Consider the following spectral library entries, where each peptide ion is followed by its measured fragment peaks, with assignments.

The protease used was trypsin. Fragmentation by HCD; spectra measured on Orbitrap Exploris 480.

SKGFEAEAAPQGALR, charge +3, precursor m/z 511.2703
101.072	3	immonium Q
102.056	11	immonium E
104.054	5	?
107.683	3	?
110.072	6	?
115.087	12	int(AA-28)
120.081	14	immonium F
129.066	3	int(GA)
129.103	43	?
130.087	4	?
136.077	9	?
143.083	3	int(AA)
145.098	11	?
147.114	6	?
155.083	3	?
157.134	35	int(AL-28)
171.114	4	?
173.094	14	int(EA-28)
173.130	9	?
175.120	15	y1
177.103	3	int(GF-28)
183.077	5	int(EA-18)
185.129	20	int(AL)
198.125	6	b2-18
199.109	4	b2-17
201.089	6	int(EA)
205.098	4	int(GF)
226.120	12	int(PQ)
258.151	3	?
263.661	3	?
268.167	6	?
272.173	3	?
274.104	3	?
283.145	3	?
286.178	9	?
312.681	16	y6-17^2
321.192	70	y6^2
323.017	3	?
339.205	5	?
354.183	4	?
399.234	3	y4-17
416.264	38	y4
430.434	3	?
433.741	3	?
462.278	3	?
502.274	7	?
521.287	7	?
527.297	8	y5-17
531.265	4	?
533.305	4	?
534.308	7	?
544.323	25	y5
556.290	4	?
608.324	9	?
609.314	4	?
620.304	13	b6
621.315	5	y12-18^2
623.353	3	?
624.346	6	y6-17
630.341	4	?
631.776	4	?
632.317	3	?
634.330	4	?
641.377	100	y6
654.350	8	?
665.342	57	?
712.421	7	?
729.397	3	?
731.350	4	?
736.375	26	?
749.350	23	b7
762.388	4	?
783.448	6	y8
793.364	6	?
802.374	7	b8-18
820.385	34	b8
837.425	53	?
847.423	4	?
891.429	15	b9
Reliability: 0.98

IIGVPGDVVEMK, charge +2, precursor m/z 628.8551
102.056	2	immonium E
110.072	3	?
114.506	1	?
120.081	4	?
129.103	17	y1-18
130.087	1	y1-17
136.077	4	?
143.119	2	int(IG-28)
147.114	3	y1
157.098	1	int(GV)
171.114	2	int(IG)
175.121	2	?
185.166	1	?
191.120	1	?
197.129	1	int(VP)
199.182	44	a2
199.205	2	?
201.124	2	?
219.115	1	?
227.177	29	b2
242.187	2	?
270.110	3	int(PGD)
270.184	3	int(IGV)
278.155	3	y2
284.199	47	b3
341.185	3	?
355.272	18	a4
369.180	8	int(VPGD)
383.268	4	b4
389.188	3	y3-18
407.197	4	y3
437.724	9	y8^2
440.247	1	?
452.218	1	?
468.250	7	int(PGDVV)
480.210	2	?
500.241	1	?
506.269	5	y4
515.260	1	?
525.273	1	?
569.301	1	?
579.284	1	?
597.291	12	int(PGDVVE)
601.293	1	?
605.333	6	y5
652.336	2	?
720.362	1	y6
728.326	6	?
746.346	1	?
753.377	2	?
777.394	4	y7
778.388	1	?
781.381	1	?
785.360	1	?
856.432	3	y8-18
874.216	2	?
874.439	100	y8
884.429	2	?
965.490	2	?
973.507	2	y9
1030.530	28	y10
1143.628	3	y11
1144.607	1	?
Reliability: 0.99

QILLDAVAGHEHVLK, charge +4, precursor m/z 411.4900
101.072	6	a1
110.072	13	immonium H
120.081	5	?
129.067	10	int(AG)
129.103	35	y1-18
130.087	25	y1-17
136.075	3	?
143.119	19	int(AV-28)
147.113	39	y1
157.134	4	?
159.078	6	int(DA-28)
162.332	3	?
169.135	4	?
171.114	7	int(AV)
175.120	2	?
185.129	3	?
185.163	3	?
187.073	7	int(DA)
195.089	5	int(GH)
196.146	9	?
197.129	24	?
199.182	13	int(IL-28)
214.156	19	a2
224.140	6	b2-18
227.177	12	int(IL)
229.119	4	int(LD)
242.151	17	b2
242.181	3	?
249.631	3	?
254.151	3	?
260.199	21	y2
266.126	8	int(AGH)
267.110	3	int(HE)
286.143	4	int(DAV)
297.505	3	y8^3
298.214	7	?
302.157	7	?
316.153	6	?
327.204	3	?
337.226	15	b3-18
338.213	10	b3-17
342.206	8	int(LLD)
345.220	3	?
353.221	3	?
355.236	21	b3
358.699	4	?
359.266	4	y3
362.235	6	?
365.198	3	int(VAGH)
366.182	7	int(EHV)
372.696	6	?
381.718	29	y6^2
392.711	4	?
395.170	8	int(AGHE)
425.274	3	?
428.219	8	?
436.741	4	y8-18^2
437.245	5	?
445.748	100	y8^2
450.311	7	b4-18
451.300	4	b4-17
459.216	3	?
461.192	3	int(GHEH)
468.322	7	b4
495.283	31	y9^2
496.323	8	y4
504.237	7	?
504.839	3	?
513.314	5	?
530.803	13	y10^2
532.227	17	?
541.305	8	?
560.260	7	?
565.339	25	b5-18
583.345	14	b5
588.317	16	y11^2
603.303	11	?
616.311	3	?
622.363	3	?
625.372	17	y5
626.383	8	?
631.298	31	?
636.375	16	b6-18
637.371	7	?
644.852	3	y12^2
645.360	3	?
654.385	13	b6
673.355	5	?
674.346	4	?
702.347	4	?
730.366	6	?
744.383	15	?
762.417	8	y6
801.428	4	y7-18
817.350	5	?
819.454	13	y7
843.444	4	?
890.481	17	y8
891.497	7	?
1084.673	3	?
Reliability: 0.99

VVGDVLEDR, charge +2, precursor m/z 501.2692
102.056	1	immonium E
104.053	2	?
110.072	14	?
120.082	4	?
127.087	4	?
129.103	15	int(VG-28)
131.083	1	?
136.077	3	?
138.068	1	?
143.119	3	?
147.113	1	?
157.098	1	int(VG)
157.134	1	?
158.094	1	y1-17
159.077	2	?
166.063	1	?
169.459	1	?
171.150	54	a2
173.093	1	?
173.130	2	?
175.090	3	?
175.120	15	y1
185.166	1	?
186.125	4	?
187.110	1	?
191.120	1	?
199.145	15	b2
201.087	1	?
203.088	1	?
219.114	2	?
231.114	1	?
244.132	1	?
249.125	5	?
256.167	1	b3
267.111	2	?
272.126	4	int(VGD)
273.159	1	?
284.127	1	?
290.148	5	y2
301.187	1	?
336.192	3	?
343.202	1	a4
362.681	10	?
368.176	1	?
370.177	1	?
371.195	3	b4
385.212	1	int(GDVL)
388.185	3	?
396.167	6	?
400.217	1	?
401.710	1	?
414.178	4	?
419.192	4	y3
436.217	2	?
443.737	1	?
458.253	20	?
470.264	1	b5
483.252	2	?
491.732	4	?
492.234	7	?
492.744	2	?
494.272	2	?
515.249	2	y4-17
516.260	1	?
525.205	2	?
532.275	11	y4
569.284	1	?
577.311	1	?
579.316	2	?
587.297	10	?
601.371	3	?
614.317	3	y5-17
631.344	19	y5
671.368	7	?
724.356	6	?
746.368	7	y6
785.371	1	?
786.367	1	y7-17
797.359	1	?
798.380	3	?
801.490	2	?
802.400	2	?
803.394	100	y7
902.464	16	y8
Reliability: 0.99

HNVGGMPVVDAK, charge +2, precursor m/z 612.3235
101.071	1	?
103.498	1	?
110.072	19	immonium H
110.609	1	?
110.720	1	?
114.092	1	?
129.103	7	y1-18
130.087	2	y1-17
136.076	11	?
141.103	4	?
147.113	5	y1
155.119	12	?
157.135	1	?
169.134	2	?
175.120	2	?
183.114	11	?
186.125	1	?
197.130	1	?
200.140	100	y2-18
201.088	5	?
207.088	2	?
209.093	1	?
218.150	5	y2
226.156	2	?
228.135	20	?
235.083	2	b2-17
244.167	10	?
249.162	2	?
252.111	10	b2
279.101	2	?
333.175	7	y3
344.167	2	?
345.215	1	?
347.162	1	b7^2
351.179	3	b3
357.688	4	?
391.131	1	?
391.201	3	?
398.244	1	?
407.159	3	?
411.228	5	?
424.258	7	?
432.248	2	y4
442.269	10	?
445.265	3	?
455.747	7	?
466.233	1	?
498.230	2	?
498.734	2	?
503.779	2	?
512.292	9	?
525.310	1	?
554.196	3	?
560.273	1	?
584.356	5	?
589.304	4	?
594.307	2	?
596.263	7	b6
603.302	3	precursor-18^2
628.371	6	y6
636.338	2	?
653.368	4	?
680.311	2	?
688.304	2	?
696.363	3	?
697.344	3	?
699.353	2	?
700.338	3	?
714.373	3	?
717.365	8	?
719.365	1	?
727.329	1	?
752.288	2	?
768.394	11	?
792.388	5	b8
814.395	1	?
815.373	2	?
832.391	14	?
843.376	1	?
873.455	9	y9
891.461	2	b9
892.476	2	?
893.470	3	?
910.494	3	?
913.443	2	?
914.443	2	?
915.415	1	?
931.223	2	?
931.458	34	?
972.528	7	y10
977.445	2	?
995.457	36	?
1005.435	1	?
1006.473	4	b10
1054.523	3	?
1055.540	2	?
1086.575	4	y11
1097.524	2	?
1118.514	6	?
1120.517	2	?
Reliability: 0.90